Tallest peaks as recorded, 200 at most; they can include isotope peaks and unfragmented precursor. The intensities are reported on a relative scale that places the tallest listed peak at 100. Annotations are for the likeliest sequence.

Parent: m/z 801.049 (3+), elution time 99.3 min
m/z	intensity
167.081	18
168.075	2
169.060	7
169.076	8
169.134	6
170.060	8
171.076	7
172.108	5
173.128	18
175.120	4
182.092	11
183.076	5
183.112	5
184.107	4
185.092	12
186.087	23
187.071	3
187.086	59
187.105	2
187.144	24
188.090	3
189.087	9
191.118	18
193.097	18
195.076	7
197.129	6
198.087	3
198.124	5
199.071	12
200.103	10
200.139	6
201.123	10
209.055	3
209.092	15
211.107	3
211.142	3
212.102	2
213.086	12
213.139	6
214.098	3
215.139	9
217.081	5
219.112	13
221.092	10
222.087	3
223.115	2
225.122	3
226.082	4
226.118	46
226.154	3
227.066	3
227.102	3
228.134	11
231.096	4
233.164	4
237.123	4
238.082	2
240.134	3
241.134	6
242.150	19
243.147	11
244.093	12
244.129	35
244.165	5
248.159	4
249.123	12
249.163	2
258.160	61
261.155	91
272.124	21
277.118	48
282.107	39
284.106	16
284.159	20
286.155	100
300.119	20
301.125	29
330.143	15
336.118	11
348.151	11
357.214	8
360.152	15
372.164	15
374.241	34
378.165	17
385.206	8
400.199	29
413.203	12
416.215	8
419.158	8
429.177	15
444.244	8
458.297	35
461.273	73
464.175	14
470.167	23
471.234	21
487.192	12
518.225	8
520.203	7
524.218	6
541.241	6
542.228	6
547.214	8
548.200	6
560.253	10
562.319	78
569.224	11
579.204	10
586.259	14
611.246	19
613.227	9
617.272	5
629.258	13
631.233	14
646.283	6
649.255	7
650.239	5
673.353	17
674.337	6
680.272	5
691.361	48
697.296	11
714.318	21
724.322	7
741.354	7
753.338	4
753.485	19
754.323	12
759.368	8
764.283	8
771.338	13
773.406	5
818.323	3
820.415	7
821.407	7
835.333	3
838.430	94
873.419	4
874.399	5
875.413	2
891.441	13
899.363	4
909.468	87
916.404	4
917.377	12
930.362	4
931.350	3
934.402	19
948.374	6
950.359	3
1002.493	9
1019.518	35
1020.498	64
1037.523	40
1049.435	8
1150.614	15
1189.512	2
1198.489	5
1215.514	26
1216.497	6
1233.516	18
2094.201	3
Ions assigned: y_2 = 261.155 | y_3 = 374.241 | y_4 = 461.273 | y_5 = 562.319 | y_6 = 691.361 | y_7 = 838.430 | y_8 = 909.468 | y_9 = 1037.523 | y_10 = 1150.614 | b_2 = 286.155 | b_3 = 400.199 | b_4 = 471.234 | b_5 = 586.259 | b_6 = 714.318 | b_7 = 771.338 | b_8 = 934.402 | b_9 = 1049.435 | y_2-NH3 = 244.129 | y_3-NH3 = 357.214 | y_4-NH3 = 444.244 | y_6-H2O = 673.353 | y_6-NH3 = 674.337 | y_7-H2O = 820.415 | y_7-NH3 = 821.407 | y_9-H2O = 1019.518 | y_9-NH3 = 1020.498 | b_6-NH3 = 697.296 | b_7-H2O = 753.338 | b_7-NH3 = 754.323 | b_8-H2O = 916.404 | b_8-NH3 = 917.377 | b_11-H2O = 1233.516 | a_2 = 258.160 | internal TS-H2O = 171.076 | internal QA-CO = 172.108 | internal SL-CO = 173.128 | internal SL-H2O = 183.112 | internal NA = 186.087 | internal AD = 187.071 | internal TI-CO = 187.144 | internal TS = 189.087 | internal AF-CO = 191.118 | internal GY-CO = 193.097 | internal TI-H2O = 197.129 | internal DT-H2O = 199.071 | internal QA = 200.103 | internal LN-CO = 200.139 | internal SL = 201.123 | internal ET-H2O = 213.086 | internal TI = 215.139 | internal DT = 217.081 | internal AF = 219.112 | internal GY = 221.092 | internal LN = 228.134 | internal ET = 231.096 | internal IQ = 242.150 | internal DQ = 244.093 | internal FE-CO = 249.123 | internal FE = 277.118 | internal GYD = 336.118 | internal FET-H2O = 360.152 | internal WNA = 372.164 | internal FET = 378.165 | internal TSLN = 416.215 | internal DQGY = 464.175 | internal WNAD = 487.192
Top hit: VWNADQGYDTTIQAFETSLNK
Assignment confidence: 50%
Other candidates: VWNADQGYDTTLQAFETSLNK [50%]
Neutral mass: 2400.125 Da

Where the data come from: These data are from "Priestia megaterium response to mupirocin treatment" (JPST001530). Material from Priestia megaterium NBRC 15308 = ATCC 14581 was analysed. Sample conditions: strain: NBRC 15308 (ATCC 14581). Digestion protease: trypsin. Mass spectrometer: Q Exactive.